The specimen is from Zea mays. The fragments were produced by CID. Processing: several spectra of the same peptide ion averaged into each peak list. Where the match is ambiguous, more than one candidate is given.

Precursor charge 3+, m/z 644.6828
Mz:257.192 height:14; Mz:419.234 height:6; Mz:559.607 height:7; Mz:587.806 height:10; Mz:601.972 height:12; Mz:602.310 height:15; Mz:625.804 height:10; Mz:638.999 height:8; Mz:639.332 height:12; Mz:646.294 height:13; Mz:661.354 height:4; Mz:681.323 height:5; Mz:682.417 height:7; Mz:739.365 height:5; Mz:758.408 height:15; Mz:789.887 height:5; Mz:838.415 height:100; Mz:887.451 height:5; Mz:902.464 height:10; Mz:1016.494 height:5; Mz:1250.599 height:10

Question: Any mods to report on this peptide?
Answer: No, there is none to report.

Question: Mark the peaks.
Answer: 257.192 is b2 | 419.234 is y3 | 587.806 is b10 2+ | 601.972 is y15 3+ | 602.310 is y15 3+ isotope | 625.804 is y10 2+ | 638.999 is prec-NH3 3+ | 639.332 is prec-NH3 3+ isotope | 661.354 is y5 | 681.323 is y11-NH3 2+ | 682.417 is b6 | 739.365 is y12 2+ | 758.408 is y6 | 789.887 is y13 2+ | 838.415 is y14 2+ | 887.451 is y7 | 902.464 is y15 2+ | 1016.494 is y8 | 1250.599 is y10

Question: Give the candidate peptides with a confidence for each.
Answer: KKPTVQPHEEPLEFPR
Conf.: 99%